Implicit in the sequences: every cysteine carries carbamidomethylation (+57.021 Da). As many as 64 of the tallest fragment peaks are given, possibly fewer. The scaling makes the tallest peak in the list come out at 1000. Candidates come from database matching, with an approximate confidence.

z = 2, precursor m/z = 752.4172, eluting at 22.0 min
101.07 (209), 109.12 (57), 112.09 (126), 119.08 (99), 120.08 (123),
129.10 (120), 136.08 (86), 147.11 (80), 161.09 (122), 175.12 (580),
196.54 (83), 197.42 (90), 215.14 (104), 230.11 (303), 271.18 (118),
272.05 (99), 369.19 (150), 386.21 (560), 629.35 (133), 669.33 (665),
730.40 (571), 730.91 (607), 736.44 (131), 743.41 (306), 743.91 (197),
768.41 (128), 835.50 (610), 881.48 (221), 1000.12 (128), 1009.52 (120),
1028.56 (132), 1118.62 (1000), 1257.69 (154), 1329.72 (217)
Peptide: TQRPADVIFSTIR (very strong)
PTMs: none; Formula: C66H110N20O20; Theoretical neutral mass: 1502.8205 Da; Error: -0.5 ppm; Share of listed intensity explained: 72%; Bond coverage: 7 of 12; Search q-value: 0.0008; Observed mass: 1502.820 Da
Fragment ions: 101.07 is imm Q, 112.09 is imm R-17, 120.08 is imm F, 175.12 is y(1), 215.14 is int TI, 230.11 is b(2), 271.18 is y(2)-17, 369.19 is b(3)-17, 386.21 is b(3), 629.35 is y(11)-17^2+, 669.33 is b(6), 736.44 is y(6), 743.41 is p-18^2+, 743.91 is p-17^2+, 835.50 is y(7), 881.48 is b(8), 1028.56 is b(9), 1118.62 is y(10), 1257.69 is y(11)-17, 1329.72 is b(12)

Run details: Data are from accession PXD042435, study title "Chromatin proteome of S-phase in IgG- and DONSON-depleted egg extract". Sample: Xenopus laevis. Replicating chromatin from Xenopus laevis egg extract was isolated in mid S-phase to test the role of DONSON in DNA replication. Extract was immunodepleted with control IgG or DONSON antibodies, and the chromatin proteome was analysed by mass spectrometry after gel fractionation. Peptides were generated by digestion with trypsin. Instrument used: Orbitrap Fusion Lumos.